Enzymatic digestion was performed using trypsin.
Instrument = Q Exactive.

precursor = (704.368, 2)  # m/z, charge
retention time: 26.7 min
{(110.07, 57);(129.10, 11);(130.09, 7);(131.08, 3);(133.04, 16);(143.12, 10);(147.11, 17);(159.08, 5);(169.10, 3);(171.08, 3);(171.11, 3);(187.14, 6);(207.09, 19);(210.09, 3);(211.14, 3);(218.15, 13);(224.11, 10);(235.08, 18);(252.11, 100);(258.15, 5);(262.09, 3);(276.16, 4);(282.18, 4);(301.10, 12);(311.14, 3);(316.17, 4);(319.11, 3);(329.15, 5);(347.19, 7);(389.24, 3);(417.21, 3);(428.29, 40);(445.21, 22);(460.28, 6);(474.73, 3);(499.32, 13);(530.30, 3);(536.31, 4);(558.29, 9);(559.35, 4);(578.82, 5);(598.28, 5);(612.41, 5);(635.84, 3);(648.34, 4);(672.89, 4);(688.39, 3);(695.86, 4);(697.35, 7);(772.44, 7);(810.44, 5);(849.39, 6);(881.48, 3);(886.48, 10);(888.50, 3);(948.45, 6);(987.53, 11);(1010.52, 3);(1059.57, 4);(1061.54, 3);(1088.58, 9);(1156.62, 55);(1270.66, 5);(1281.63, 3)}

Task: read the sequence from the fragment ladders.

In neutral form, the 2+ precursor at m/z 704.368 has a mass of 1406.721 Da.

Stepping through the y ions from the C-terminus, beginning from water plus a proton (19.018):
y1 147.11: +128.09 = K
y2 276.16: +129.05 = E
y3 347.19: +71.03 = A
y4 460.28: +113.09 = L/I
y5 559.35: +99.07 = V
y6 688.39: +129.04 = E
y8 888.50: +200.11 = possibly L/I + S, or T + V (order not shown)
y10 1059.57: +171.07 = possibly G + N (order not shown)
y11 1156.62: +97.05 = P
y12 1270.66: +114.04 = N
Step from the final y ion to the whole peptide (MH+): 137.07 = H

b fragments, read from the N-terminus, starting with one proton (1.007):
b2 252.11: +251.10 = possibly H + N (order not shown)
b(n) 849.39: +597.28 = residues left unassigned
b(n) 948.45: +99.06 = V
b(n) 1061.54: +113.09 = L/I
From the final b ion to the whole peptide (MH+ minus water): 328.18 = residues left unassigned

Result: HNP(171.07 Da)(200.11 Da)EVLAEK, incomplete where a mass is shown. I and L are not distinguished.

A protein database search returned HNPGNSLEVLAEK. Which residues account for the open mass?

GN accounts for the 171.07 gap (calc. 171.064).
SL accounts for the 200.11 gap (calc. 200.116).
Whole peptide: calculated 1406.715 Da, measured 1406.721.

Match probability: 99%
Fragment annotation:
immonium H: 110.07
y1-H2O: 129.10
y1-NH3: 130.09
y1: 147.11
a2: 224.11
b2-NH3: 235.08
b2: 252.11
y2-H2O: 258.15
y2: 276.16
y3: 347.19
y4: 460.28
b9++: 474.73
y5: 559.35
y11++: 578.82
internal PGNSLE: 598.28
y12++: 635.84
y6: 688.39
parent-NH3++: 695.86
b8: 849.39
y8: 888.50
b9: 948.45
y10: 1059.57
b10: 1061.54
y11: 1156.62
y12: 1270.66